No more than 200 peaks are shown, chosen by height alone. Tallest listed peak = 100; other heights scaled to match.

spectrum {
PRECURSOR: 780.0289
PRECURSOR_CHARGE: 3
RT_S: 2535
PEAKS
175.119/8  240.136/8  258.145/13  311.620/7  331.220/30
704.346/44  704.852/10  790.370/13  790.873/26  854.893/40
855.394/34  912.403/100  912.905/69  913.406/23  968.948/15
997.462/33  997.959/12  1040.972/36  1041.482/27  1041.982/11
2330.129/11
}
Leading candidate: SGLSGLN(+0.98)EGDQVAYELEEDRR
Est. probability: 90%
Molecular formula: C96H152N28O40; Mass error: -3.1 ppm; Matched intensity: 83%; Backbone bonds with an ion: 8 of 20; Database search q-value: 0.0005; Order taken from the database: S1-L3, G9-D19
Peak identities: 175.12 [y1]; 240.14 [b3-H2O]; 258.15 [b3]; 331.22 [y2]; 790.37 [y13(2+)]; 854.89 [y14(2+)]; 855.39 [y14(2+) 13C]; 912.40 [y15(2+)]; 912.91 [y15(2+) 13C]; 913.41 [y15(2+) 13C2]; 968.95 [y16(2+)]; 997.46 [y17(2+)]; 997.96 [y17(2+) 13C]; 1040.97 [y18(2+)]; 1041.48 [y18(2+) 13C]; 1041.98 [y18(2+) 13C2]

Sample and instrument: Taxon: Caulobacter vibrioides. Recorded for this sample: strain: NA1000 derivative; material: cells; extract: anti-FLAG co-immunoprecipitation after formaldehyde crosslinking. The protein sample was treated with trypsin for digestion. Spectra from Q Exactive Plus, fragmentation method HCD.